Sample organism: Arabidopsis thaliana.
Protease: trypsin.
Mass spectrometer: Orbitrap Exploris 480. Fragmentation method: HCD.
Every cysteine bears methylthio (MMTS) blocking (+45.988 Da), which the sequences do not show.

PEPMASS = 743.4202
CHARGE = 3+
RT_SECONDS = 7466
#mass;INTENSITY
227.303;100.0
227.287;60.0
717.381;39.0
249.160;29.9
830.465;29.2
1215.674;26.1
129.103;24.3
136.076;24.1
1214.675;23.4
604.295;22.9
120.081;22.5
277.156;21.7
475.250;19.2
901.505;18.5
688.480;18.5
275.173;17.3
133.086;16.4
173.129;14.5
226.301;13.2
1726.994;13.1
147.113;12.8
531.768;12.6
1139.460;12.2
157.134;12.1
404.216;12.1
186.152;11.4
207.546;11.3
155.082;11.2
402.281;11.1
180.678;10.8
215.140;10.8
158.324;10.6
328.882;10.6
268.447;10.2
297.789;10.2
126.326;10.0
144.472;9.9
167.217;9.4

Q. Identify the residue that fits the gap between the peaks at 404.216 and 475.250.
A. A gap of 71.034 fits alanine (A), residue mass 71.037.

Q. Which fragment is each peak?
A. 147.113 y1 +K, 275.173 y2 +Q, 404.216 y3 +E, 475.250 y4 +A, 604.295 y5 +E, 717.381 y6 +L, 830.465 y7 +I, 901.505 y8 +A, 277.156 b2 +YL, 1214.675 b10, 129.103 y1-H2O, 249.160 a2, 136.076 immonium Y, 1215.674 b10 13C

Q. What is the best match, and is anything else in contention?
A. YLELKPILDELAILEAEQK
Match confidence: almost certain, 99%

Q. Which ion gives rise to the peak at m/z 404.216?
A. The signal at m/z 404.216 corresponds to y3, namely the last 3 residues (EQK), charge 1+.